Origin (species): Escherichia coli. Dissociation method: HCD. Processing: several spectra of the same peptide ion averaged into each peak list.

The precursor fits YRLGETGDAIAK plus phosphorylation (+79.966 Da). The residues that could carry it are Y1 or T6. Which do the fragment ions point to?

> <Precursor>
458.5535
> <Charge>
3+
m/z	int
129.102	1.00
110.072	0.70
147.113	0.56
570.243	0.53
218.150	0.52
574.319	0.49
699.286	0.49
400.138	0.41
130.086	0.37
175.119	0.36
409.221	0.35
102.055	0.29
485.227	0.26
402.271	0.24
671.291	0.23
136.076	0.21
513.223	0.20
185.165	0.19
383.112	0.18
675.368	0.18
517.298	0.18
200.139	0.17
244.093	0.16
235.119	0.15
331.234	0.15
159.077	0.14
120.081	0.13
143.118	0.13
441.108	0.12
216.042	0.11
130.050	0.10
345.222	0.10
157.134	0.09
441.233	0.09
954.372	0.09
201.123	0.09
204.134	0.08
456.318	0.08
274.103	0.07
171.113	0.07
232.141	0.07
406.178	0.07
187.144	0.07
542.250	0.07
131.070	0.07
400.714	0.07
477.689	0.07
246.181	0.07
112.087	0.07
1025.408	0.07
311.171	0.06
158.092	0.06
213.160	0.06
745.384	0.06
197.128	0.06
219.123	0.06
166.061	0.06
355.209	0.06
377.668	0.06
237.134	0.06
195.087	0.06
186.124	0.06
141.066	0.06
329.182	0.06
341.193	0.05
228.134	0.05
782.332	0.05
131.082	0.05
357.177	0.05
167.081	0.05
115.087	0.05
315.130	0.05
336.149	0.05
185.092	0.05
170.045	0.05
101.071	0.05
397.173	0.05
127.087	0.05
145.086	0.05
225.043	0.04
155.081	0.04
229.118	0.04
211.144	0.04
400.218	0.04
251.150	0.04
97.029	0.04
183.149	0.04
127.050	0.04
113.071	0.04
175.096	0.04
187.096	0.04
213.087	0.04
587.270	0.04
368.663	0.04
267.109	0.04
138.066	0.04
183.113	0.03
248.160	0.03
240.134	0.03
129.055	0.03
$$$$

Site = Y1; peptide = Y(+79.97)RLGETGDAIAK. Putting the modification on Y1 matches b2+ at 400.138, y7+ at 675.368 and b5+ at 699.286; putting it on T6 does not.

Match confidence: 99%
Ion assignments: imm E = 102.055 | imm R-NH3 = 112.087 | y1-H2O+ = 129.102 | y1-NH3+ = 130.086 | int. TG-CO = 131.082 | imm Y = 136.076 | int. TG-H2O = 141.066 | int. LG-CO = 143.118 | y1+ = 147.113 | int. TG = 159.077 | int. LG = 171.113 | y2-H2O+ = 200.139 | y2-NH3+ = 201.123 | a1+ = 216.042 | y2+ = 218.150 | int. GDA = 244.093 | int. TGD = 274.103 | y7-H2O++ = 329.182 | y3+ = 331.234 | int. GDAI = 357.177 | b2-NH3+ = 383.112 | b2+ = 400.138 | y4+ = 402.271 | b8-H2O++ = 477.689 | a3+ = 485.227 | b3+ = 513.223 | y5+ = 517.298 | a4+ = 542.250 | b4+ = 570.243 | y6+ = 574.319 | a5+ = 671.291 | y7+ = 675.368 | b5+ = 699.286 | b8-H2O+ = 954.372 | b9-H2O+ = 1025.408